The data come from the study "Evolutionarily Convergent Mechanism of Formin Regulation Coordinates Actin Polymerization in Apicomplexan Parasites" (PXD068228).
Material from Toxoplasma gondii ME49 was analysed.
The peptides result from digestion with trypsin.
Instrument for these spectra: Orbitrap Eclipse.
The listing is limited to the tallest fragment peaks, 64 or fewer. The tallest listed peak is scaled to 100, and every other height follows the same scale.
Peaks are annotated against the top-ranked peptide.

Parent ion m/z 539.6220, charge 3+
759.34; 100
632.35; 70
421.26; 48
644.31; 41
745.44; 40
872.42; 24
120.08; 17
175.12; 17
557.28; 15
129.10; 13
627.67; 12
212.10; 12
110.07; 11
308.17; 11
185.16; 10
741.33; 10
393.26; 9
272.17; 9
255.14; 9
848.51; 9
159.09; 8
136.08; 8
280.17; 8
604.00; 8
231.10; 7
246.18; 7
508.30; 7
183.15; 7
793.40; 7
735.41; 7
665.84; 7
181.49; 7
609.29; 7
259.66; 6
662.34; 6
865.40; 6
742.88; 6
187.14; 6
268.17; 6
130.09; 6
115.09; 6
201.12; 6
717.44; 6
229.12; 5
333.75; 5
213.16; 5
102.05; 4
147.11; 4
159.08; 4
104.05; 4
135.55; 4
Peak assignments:
175.12: y1 +R
272.17: y2 +P
557.28: y5 +GNN
644.31: y6 +S
759.34: y7 +D
872.42: y8 +L
308.17: b3 +HGL
421.26: b4 +I
259.66: b5^2 +P
632.35: b6 +N
745.44: b7 +L
255.14: y2-NH3
741.33: y7-H2O
393.26: a4
201.12: internal-LD-CO
212.10: internal-PN
229.12: internal-LD
110.07: H immonium
Candidates:
1) HGLIPNLLDSGNNPR (confidence 0.99)
Modified residues: none | Chemical formula: C69H113N23O22 | Calculated mass: 1615.8431 Da | Precursor mass error: +0.7 ppm | Intensity explained: 66% | Bond coverage: 10 of 14 | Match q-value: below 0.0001 | Residues the ladder does not order: H1-L3, G11-N13